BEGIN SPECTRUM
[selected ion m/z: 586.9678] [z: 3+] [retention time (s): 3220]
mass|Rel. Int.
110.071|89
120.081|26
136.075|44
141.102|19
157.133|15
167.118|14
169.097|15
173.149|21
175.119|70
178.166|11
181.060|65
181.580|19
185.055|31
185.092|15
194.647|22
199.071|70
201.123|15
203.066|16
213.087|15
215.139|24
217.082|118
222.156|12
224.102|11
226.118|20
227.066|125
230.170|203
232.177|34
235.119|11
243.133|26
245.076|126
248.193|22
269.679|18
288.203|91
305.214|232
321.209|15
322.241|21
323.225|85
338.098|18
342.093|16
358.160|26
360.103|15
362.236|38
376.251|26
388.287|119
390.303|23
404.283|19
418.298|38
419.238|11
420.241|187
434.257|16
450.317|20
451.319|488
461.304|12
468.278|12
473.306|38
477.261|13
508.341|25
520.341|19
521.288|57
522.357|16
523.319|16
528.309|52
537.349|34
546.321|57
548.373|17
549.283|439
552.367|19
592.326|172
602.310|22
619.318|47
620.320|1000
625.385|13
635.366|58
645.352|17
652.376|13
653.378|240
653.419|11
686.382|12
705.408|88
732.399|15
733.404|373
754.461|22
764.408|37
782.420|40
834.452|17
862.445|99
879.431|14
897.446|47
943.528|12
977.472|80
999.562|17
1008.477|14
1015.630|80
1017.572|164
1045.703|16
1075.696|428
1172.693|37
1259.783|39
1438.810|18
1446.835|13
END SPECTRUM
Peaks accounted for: {"y1 +K[+304.2071]": 451.319, "y2 2+ +S": 269.679, "y3 +D": 653.378, "y4 +E": 782.420, "y5 +D": 897.446, "b1 +[+304.2071]-D": 420.241, "b2 +E": 549.283, "b3 +A": 620.320, "b4 +L": 733.404, "b5 +E": 862.445, "b6 +D": 977.472, "y2-H2O": 520.341, "y3-H2O": 635.366, "y4-H2O": 764.408, "y5-H2O": 879.431, "y6-H2O": 1008.477, "b3-H2O": 602.310, "a2": 521.288, "a3": 592.326, "a4": 705.408, "a5": 834.452, "int. DS-H2O": 185.055, "int. DS": 203.066, "int. LE-CO": 215.139, "int. ED-CO": 217.082, "int. ED-H2O": 227.066, "int. LE": 243.133, "int. ED": 245.076, "int. DED-H2O": 342.093, "int. LED": 358.160, "int. DED": 360.103, "whole tag": 305.214}
Proposed sequence: [+304.2071]-DEALEDEDSK[+304.2071] - 0.99
PTMs: a TMTpro tag on the N-terminus and a TMTpro tag on K10; Calculated mass: 1757.8816 Da; Share of listed intensity explained: 61%; Bond coverage: 9 of 9; Protein match: Eukaryotic translation initiation factor 2 subunit 2 (Eif2s2, Q99L45); Residues: 143-152; Taxon: Mus musculus; Neutral mass: 1757.882 Da

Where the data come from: This one is from Mus musculus. Sample details: material: chondrocytes; extract: total protein (unenriched); fraction: 03. Peptides were produced with trypsin as the protease. Mass spectrometer: Orbitrap Fusion Lumos.